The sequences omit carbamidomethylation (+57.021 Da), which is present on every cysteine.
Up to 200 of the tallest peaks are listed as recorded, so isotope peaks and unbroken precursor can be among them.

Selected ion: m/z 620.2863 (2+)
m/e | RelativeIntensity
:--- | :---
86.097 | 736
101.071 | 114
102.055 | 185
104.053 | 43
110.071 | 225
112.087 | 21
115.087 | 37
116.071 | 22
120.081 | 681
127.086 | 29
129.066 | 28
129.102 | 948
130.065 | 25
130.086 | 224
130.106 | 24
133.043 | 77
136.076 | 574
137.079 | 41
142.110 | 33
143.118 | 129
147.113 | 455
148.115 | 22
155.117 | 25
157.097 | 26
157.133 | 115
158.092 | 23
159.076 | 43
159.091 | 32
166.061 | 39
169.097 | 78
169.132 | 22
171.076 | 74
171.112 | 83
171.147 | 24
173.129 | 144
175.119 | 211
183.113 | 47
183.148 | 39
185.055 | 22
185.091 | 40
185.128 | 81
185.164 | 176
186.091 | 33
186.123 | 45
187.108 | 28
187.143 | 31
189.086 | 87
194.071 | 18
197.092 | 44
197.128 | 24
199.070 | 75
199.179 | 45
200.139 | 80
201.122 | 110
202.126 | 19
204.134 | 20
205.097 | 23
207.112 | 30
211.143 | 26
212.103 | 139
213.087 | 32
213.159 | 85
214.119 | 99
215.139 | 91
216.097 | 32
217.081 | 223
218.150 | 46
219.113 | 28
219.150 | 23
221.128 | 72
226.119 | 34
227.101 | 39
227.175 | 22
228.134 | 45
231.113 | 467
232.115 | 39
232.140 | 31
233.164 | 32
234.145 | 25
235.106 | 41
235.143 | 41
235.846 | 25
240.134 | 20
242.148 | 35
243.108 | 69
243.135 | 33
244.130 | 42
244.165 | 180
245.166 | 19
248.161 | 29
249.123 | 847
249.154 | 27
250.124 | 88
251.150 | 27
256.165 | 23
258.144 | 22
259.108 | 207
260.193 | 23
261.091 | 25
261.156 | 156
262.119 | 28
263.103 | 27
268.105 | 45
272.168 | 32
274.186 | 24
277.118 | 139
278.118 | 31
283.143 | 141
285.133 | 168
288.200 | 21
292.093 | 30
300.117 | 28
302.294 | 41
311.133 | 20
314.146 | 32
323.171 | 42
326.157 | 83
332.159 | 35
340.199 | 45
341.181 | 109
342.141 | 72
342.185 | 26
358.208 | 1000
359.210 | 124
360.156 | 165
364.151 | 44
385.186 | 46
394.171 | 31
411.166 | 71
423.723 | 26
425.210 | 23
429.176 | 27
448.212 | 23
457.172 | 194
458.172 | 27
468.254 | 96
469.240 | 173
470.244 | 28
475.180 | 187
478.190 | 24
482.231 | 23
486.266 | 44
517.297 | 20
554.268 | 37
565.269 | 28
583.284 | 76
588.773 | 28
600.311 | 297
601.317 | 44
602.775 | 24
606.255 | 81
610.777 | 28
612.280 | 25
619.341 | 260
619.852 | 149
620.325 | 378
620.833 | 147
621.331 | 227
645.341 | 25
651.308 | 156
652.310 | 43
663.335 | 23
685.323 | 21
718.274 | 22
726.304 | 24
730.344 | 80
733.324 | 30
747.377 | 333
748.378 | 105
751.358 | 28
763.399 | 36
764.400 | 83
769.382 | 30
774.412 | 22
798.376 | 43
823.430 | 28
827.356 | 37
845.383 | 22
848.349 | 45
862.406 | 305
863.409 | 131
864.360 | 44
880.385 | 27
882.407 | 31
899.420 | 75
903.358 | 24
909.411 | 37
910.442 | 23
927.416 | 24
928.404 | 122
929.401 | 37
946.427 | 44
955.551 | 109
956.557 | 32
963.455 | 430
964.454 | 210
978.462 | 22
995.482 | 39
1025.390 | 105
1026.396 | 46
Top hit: EFTDFNQPNK
Confidence: very strong, 99%
Modified residues: none
Precursor error: +1.0 ppm
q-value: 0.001
Neutral mass: 1238.558 Da
Residues the ladder does not order: E1-F2
Fragment matches: Imm-Q (101.07); a1 (102.06); Imm-F (120.08); y1-H2O (129.10); y1-NH3 (130.09); y1-H2O iso1 (130.11); y1 (147.11); y1 iso1 (148.12); internal TD-CO (189.09); internal TD-H2O (199.07); internal PN (212.10); internal TD (217.08); internal QP (226.12); internal DF-CO (235.11); internal NQ (243.11); y2-NH3 (244.13); a2 (249.12); a2 iso1 (250.12); b2-H2O (259.11); y2 (261.16); internal FN (262.12); internal DF (263.10); b2 (277.12); b2 iso1 (278.12); y3-H2O (340.20); y3-NH3 (341.18); y3-NH3 iso1 (342.19); y3 (358.21); y3 iso1 (359.21); b3-H2O (360.16); internal FTD (364.15); y4-H2O (468.25); y4-NH3 (469.24); y4-NH3 iso1 (470.24); b4-H2O (475.18); internal TDFN (478.19); y8²⁺ (482.23); y4 (486.27); y5-NH3 (583.28); y5 (600.31); y5 iso1 (601.32); y6-NH3 (730.34); y6 (747.38); y6 iso1 (748.38); y7-NH3 (845.38); y7 (862.41); y7 iso1 (863.41); b7-H2O (864.36); y8-NH3 (946.43); y8 (963.46); y8 iso1 (964.45)

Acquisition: The peptides result from digestion with trypsin.